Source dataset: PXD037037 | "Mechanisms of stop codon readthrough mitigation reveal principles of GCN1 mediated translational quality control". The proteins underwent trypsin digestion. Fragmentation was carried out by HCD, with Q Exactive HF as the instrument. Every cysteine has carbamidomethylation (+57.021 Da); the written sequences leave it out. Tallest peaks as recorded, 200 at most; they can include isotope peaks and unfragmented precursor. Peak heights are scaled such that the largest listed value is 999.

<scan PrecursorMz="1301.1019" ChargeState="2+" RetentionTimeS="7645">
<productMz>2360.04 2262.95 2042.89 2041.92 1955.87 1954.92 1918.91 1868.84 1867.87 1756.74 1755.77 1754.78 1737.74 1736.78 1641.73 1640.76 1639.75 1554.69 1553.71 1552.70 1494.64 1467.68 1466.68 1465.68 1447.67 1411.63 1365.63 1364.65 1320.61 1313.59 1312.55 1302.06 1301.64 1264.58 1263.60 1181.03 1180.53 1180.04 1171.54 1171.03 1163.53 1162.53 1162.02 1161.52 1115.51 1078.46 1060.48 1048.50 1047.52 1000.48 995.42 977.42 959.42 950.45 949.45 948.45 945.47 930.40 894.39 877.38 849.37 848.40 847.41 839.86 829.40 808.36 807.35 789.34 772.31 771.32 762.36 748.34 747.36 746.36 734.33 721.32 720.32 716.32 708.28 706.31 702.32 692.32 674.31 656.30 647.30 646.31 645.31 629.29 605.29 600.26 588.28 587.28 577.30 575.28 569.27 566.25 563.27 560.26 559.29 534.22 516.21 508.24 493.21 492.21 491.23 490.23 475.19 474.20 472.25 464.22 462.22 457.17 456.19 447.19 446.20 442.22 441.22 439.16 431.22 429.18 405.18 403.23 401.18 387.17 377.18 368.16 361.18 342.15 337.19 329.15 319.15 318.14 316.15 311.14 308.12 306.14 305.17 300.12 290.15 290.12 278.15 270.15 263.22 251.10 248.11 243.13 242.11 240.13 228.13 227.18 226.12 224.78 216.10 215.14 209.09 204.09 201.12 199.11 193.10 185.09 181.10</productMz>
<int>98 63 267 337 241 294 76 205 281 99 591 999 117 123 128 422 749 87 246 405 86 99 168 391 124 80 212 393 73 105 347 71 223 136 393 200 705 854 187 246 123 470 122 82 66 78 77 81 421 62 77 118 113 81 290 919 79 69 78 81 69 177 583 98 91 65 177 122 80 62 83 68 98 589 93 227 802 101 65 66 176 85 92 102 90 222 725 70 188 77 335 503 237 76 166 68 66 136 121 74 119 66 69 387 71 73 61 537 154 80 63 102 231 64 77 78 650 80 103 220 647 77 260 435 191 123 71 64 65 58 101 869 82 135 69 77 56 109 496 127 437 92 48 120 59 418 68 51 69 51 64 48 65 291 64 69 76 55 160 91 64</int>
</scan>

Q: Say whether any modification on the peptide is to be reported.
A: The answer is no.

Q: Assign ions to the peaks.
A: 278.15 is y2, 441.22 is y3, 645.31 is y5, 746.36 is y6, 948.45 is y8, 1047.52 is y9, 1162.53 is y10, 1263.60 is y11, 1364.65 is y12, 1465.68 is y13, 1552.70 is y14, 1639.75 is y15, 1867.87 is y17, 1954.92 is y18, 2041.92 is y19, 1180.04 is y22^2, 243.13 is b2, 560.26 is b5, 647.30 is b6, 734.33 is b7, 847.41 is b8, 1554.69 is b15, 1754.78 is b17, 674.31 is y12-NH3^2, 1447.67 is y13-H2O, 1737.74 is y16-NH3, 1171.03 is y22-H2O^2, 629.29 is b6-H2O, 716.32 is b7-H2O, 829.40 is b8-H2O, 1320.61 is b13-H2O, 1736.78 is b17-H2O, 215.14 is a2, 201.12 is int(SI), 251.10 is int(YS), 290.12 is int(GYS-H2O), 306.14 is int(TGF), 308.12 is int(GYS), 316.15 is int(SID), 318.14 is int(PGY), 368.16 is int(GFY), 405.18 is int(PGYS), 447.19 is int(EPGY), 492.21 is int(PGYSS), 605.29 is int(PGYSSI), 319.15 is int(PGY) 13C, 442.22 is y3 13C, 493.21 is int(PGYSS) 13C, 646.31 is y5 13C, 747.36 is y6 13C, 848.40 is b8 13C, 949.45 is y8 13C, 950.45 is y8 13C2, 1171.54 is y22-H2O^2 13C, 1466.68 is y13 13C, 1467.68 is y13 13C2, 1553.71 is y14 13C, 1640.76 is y15 13C

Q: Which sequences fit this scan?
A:
1. IEPGYSSIDSSTTTDVTTTGFYMK 99%